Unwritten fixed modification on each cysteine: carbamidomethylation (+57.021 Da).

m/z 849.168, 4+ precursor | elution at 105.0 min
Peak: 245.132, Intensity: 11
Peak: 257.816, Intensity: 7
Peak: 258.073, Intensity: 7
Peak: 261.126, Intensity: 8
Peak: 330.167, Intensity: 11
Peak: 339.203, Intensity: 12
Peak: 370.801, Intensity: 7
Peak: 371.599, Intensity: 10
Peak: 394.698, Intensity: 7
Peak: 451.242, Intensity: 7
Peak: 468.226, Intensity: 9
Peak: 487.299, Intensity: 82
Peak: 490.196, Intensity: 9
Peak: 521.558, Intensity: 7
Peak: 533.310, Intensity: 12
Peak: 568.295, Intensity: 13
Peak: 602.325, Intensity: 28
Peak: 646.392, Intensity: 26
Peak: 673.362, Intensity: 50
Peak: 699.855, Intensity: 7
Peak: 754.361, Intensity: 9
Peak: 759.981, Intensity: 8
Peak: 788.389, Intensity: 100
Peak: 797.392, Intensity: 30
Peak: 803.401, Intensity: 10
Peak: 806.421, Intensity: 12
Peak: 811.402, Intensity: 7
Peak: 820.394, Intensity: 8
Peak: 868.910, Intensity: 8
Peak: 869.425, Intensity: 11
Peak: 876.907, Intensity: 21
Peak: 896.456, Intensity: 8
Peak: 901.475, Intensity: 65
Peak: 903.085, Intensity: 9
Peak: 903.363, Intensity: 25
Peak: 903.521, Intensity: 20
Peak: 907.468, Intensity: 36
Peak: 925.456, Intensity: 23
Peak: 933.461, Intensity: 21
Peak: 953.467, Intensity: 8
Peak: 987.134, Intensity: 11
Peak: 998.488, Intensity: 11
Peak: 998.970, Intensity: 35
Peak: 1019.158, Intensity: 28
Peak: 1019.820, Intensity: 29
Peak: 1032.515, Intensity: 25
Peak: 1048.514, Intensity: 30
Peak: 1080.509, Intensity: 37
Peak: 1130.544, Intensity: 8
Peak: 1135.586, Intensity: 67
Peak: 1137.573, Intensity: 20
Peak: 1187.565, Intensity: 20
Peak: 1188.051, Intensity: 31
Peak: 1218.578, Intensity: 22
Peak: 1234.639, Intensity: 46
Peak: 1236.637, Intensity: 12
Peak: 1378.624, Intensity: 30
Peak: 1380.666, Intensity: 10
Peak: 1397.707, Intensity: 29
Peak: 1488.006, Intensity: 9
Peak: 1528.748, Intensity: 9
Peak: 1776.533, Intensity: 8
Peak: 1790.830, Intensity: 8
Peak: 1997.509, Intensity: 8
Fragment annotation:
ion	m/z
internal MI	245.132
internal IM[+15.9949]	261.126
internal TID	330.167
b3	339.203
y7 2+	394.698
y8 2+	451.242
internal PPIC	468.226
y4	487.299
internal CTID	490.196
b5	533.310
y5	602.325
b6	646.392
y6	673.362
y7	788.389
y13 2+	803.401
b7	806.421
y14 2+	876.907
y8	901.475
b8	907.468
y15 2+	933.461
y16 2+	998.970
y25 3+	1019.158
y9	1032.515
y17-CH4SO 2+	1048.514
y17 2+	1080.509
b10	1135.586
y19 2+	1187.565
y10	1218.578
b11	1234.639
y11	1378.624
b12-NH3	1380.666
b12	1397.707
b13	1528.748
Proposed sequence: LPQPPICTIDVYMIM[+15.9949]VKCWMIDADSRPK (65%); else PLQPPICTIDVYMIM[+15.9949]VKCWMIDADSRPK (25%); else LPQPPICTIDVYM[+15.9949]IMVKCWMIDADSRPK (10%)
Observed mass: 3392.643 Da

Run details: The specimen is from Homo sapiens. Sample conditions: material: cells; genotype: EGFR T1041A; treatment: EGF; extract: EGFR immunoprecipitate; method: AP-MS, Q Exactive. enzyme=trypsin. Frag. method: HCD.